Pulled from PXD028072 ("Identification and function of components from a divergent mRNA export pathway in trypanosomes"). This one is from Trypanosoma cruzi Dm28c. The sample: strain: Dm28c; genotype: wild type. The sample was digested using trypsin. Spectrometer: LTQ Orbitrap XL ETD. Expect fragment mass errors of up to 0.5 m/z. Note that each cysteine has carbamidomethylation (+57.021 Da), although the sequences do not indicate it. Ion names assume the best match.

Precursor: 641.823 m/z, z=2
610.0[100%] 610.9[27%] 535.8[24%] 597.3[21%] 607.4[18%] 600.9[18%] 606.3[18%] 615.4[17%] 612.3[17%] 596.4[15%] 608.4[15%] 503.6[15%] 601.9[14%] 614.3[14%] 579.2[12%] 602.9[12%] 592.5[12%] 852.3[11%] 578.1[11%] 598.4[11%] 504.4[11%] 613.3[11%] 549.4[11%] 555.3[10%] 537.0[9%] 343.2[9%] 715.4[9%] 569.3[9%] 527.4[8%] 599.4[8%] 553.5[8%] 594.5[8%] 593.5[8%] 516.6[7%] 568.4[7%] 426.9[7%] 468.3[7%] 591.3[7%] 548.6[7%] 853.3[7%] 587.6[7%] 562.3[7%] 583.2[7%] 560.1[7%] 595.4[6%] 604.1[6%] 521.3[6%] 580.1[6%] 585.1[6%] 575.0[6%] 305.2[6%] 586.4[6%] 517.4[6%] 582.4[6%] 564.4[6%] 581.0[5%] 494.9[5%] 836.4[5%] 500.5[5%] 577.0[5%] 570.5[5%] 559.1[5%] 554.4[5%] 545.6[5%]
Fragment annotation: {"305.2": "y3", "555.3": "y5", "715.4": "y6", "852.3": "y7", "535.8": "y9²⁺", "568.4": "b5", "853.3": "y7 iso1"}
What it could be:
1. LVAM(ox)HCHLGTK (0.90)
PTMs: oxidation on M4
Molecular formula: C54H91N17O15S2
Bonds covered: 5 of 10
Residues the ladder does not order: L1-V2, A3-M4, H7-L8, G9-K11